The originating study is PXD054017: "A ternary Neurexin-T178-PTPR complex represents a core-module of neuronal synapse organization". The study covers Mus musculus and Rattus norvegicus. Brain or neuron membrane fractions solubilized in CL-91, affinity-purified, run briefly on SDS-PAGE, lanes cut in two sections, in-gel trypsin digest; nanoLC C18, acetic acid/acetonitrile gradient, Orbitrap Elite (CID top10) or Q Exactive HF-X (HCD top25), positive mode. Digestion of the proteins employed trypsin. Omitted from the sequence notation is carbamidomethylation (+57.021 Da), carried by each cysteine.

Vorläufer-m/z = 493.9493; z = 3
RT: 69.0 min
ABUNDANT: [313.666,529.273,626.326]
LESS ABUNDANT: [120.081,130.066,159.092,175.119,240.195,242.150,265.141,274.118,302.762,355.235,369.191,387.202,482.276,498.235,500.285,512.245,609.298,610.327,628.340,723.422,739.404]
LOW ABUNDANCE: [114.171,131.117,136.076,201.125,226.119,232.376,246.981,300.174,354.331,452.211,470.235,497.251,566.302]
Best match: IQLSWLLPPQER
Confidence: very strong
Other candidates: nothing close
Mods: none
Molecular formula: C69H110N18O18
Matched intensity: 80%
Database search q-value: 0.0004
Stretches of unproven order: I1-Q2, S4-W5, P9-E11
Annotated peaks:
159.092 Imm-W
175.119 y1
201.125 internal LS
226.119 internal PQ
242.150 b2
265.141 y4 2+
274.118 internal SW
313.666 y5 2+
355.235 b3
369.191 internal LSW-H2O
387.202 internal LSW
452.211 internal PPQE
500.285 internal LSWL
512.245 y4-NH3
529.273 y4
609.298 y5-NH3
610.327 b5-H2O
626.326 y5
628.340 b5
723.422 b6-H2O
739.404 y6